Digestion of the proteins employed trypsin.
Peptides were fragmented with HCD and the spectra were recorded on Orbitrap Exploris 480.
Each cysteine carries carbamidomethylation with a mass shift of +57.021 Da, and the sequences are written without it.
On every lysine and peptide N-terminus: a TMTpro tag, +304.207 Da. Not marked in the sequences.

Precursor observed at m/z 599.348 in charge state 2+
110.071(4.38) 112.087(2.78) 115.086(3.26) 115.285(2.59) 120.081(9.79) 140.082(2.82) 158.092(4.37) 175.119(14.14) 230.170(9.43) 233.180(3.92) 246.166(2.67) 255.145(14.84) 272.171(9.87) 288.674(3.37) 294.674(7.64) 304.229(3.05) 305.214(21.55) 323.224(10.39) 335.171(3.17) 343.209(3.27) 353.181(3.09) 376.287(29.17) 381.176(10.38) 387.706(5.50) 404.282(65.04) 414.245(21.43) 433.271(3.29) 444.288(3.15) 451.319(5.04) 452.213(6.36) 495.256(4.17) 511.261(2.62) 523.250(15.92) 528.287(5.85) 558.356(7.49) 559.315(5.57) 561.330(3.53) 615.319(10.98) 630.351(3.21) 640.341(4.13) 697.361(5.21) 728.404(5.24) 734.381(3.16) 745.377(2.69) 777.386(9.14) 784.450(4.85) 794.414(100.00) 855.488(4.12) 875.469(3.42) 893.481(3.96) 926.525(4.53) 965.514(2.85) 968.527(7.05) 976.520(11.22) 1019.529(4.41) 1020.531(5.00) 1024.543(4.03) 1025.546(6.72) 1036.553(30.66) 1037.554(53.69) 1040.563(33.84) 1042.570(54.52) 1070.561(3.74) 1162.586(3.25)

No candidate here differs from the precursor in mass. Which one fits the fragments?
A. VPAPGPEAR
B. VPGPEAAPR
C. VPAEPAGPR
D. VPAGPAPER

Select B (VPGPEAAPR).

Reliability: very high
Explained peaks: 175.119 is y1, 272.171 is y2, 343.209 is y3, 414.245 is y4, 640.341 is y6, 697.361 is y7, 794.414 is y8, 404.282 is b1, 558.356 is b3, 784.450 is b5, 855.488 is b6, 926.525 is b7, 158.092 is y1-NH3, 255.145 is y2-NH3, 777.386 is y8-NH3, 376.287 is a1, 381.176 is PGPE internal, 452.213 is PGPEA internal, 523.250 is PGPEAA internal, 112.087 is imm(R-NH3), 305.214 is tag ion